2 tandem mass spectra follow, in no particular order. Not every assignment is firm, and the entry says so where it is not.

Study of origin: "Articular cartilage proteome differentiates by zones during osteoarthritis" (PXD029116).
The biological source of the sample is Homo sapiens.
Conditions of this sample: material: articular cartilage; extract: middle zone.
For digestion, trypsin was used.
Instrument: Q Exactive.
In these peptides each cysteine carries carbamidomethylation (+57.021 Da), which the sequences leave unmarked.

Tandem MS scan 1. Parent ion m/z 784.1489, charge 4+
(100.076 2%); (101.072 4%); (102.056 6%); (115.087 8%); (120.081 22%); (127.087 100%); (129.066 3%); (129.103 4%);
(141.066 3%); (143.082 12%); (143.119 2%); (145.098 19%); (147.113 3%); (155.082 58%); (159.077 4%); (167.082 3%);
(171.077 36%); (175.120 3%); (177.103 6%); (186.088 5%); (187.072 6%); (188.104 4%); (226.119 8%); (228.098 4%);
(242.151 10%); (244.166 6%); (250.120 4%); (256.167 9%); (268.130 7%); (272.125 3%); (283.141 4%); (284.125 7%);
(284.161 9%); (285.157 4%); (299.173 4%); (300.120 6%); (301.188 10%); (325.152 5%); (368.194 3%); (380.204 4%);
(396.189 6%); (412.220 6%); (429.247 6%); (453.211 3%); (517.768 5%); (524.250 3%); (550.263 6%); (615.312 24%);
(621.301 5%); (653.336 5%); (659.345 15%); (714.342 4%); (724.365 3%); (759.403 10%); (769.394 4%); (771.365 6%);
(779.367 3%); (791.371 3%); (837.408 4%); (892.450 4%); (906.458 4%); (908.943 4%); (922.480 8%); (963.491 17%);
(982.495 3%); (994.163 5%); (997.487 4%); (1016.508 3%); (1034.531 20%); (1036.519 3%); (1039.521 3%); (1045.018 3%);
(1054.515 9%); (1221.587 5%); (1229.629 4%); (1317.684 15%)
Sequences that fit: no confident match

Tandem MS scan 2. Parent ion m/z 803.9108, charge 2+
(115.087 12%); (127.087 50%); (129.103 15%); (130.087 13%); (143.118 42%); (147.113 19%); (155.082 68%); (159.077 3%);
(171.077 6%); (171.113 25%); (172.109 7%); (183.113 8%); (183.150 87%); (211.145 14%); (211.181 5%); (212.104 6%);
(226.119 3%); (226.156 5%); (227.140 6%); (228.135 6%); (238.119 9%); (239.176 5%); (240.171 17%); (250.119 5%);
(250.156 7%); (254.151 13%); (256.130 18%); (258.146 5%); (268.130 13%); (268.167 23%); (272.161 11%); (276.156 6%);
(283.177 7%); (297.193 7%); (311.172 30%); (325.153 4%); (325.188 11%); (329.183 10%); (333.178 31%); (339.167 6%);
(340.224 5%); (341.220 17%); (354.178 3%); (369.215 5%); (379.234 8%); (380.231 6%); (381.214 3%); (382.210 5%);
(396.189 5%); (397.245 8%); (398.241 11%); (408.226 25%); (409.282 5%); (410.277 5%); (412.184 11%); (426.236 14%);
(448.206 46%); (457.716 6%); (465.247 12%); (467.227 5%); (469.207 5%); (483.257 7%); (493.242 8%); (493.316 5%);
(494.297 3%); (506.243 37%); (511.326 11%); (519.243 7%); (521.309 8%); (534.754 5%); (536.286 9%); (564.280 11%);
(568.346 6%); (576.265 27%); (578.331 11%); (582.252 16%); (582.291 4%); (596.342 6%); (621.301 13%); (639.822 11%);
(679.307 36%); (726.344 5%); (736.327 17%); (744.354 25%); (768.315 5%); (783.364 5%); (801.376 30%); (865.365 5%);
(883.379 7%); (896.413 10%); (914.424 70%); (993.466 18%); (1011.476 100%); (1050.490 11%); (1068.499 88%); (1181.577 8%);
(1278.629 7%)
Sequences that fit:
1. GLTGPIGPP[Oxidation]GP[Oxidation]AGAP[Oxidation]GDK (long shot)
Peak labels:
127.087: internal GP-CO
129.103: y1-H2O
130.087: y1-NH3
143.118: a2
147.113: y1
155.082: internal GP
159.077: internal TG
171.077: internal P[Oxidation]G
171.113: b2
183.150: internal PI-CO
211.145: internal PI
238.119: internal TGP-H2O
254.151: b3-H2O
256.130: internal TGP
268.130: internal GPP[Oxidation]
268.167: internal GPI
272.161: b3
311.172: b4-H2O
325.153: internal GPP[Oxidation]G
325.188: internal GPIG
329.183: b4
369.215: internal LTGP
381.214: internal IGPP[Oxidation]
398.241: a5
408.226: b5-H2O
412.184: internal P[Oxidation]GP[Oxidation]AG
426.236: b5
457.716: y10++
506.243: y11++
521.309: b6-H2O
534.754: y12++
568.346: a7
578.331: b7-H2O
582.291: y13-H2O++
596.342: b7
639.822: y14++
726.344: y8-H2O
744.354: y8
783.364: y9-H2O
801.376: y9
896.413: y10-H2O
914.424: y10
993.466: y11-H2O
1011.476: y11
1050.490: y12-H2O
1068.499: y12
1181.577: y13
1278.629: y14